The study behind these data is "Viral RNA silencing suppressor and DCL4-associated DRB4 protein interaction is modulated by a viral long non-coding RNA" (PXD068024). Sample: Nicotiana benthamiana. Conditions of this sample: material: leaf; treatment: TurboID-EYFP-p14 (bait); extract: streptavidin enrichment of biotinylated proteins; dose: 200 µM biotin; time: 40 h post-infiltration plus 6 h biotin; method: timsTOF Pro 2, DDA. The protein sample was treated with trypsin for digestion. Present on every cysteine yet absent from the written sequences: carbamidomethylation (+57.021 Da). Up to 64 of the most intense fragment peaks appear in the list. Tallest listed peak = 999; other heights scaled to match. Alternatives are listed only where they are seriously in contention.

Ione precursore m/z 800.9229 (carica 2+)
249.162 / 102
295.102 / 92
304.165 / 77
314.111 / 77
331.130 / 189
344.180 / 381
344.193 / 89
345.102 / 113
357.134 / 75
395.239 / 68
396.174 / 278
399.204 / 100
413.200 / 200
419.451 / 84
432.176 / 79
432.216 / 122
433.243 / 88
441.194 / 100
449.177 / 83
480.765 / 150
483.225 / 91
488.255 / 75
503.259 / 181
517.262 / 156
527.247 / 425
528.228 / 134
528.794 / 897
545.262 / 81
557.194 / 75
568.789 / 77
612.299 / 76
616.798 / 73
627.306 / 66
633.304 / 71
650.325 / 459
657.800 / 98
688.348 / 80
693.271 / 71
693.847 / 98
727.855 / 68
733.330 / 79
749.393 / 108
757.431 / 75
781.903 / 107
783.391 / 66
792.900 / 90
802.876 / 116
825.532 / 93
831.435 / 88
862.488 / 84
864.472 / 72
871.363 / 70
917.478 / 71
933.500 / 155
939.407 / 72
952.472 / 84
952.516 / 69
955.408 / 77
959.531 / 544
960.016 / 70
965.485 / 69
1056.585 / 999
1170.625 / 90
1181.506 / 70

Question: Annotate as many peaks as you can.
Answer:
- y4, 432.216
- y5, 503.259
- y6, 650.325
- y7, 749.393
- y8, 862.488
- y9, 959.531
- y10, 1056.585
- y10++, 528.794
- y11, 1170.625
- y13++, 693.847
- b3, 344.180
- b5, 545.262
- y6-NH3, 633.304
- b4-H2O, 413.200
- b5-H2O, 527.247
- b5-NH3, 528.228
- b9-H2O, 933.500
- a5, 517.262

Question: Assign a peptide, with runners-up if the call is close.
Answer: {"TLESNPPLVFAGEAR": 0.99}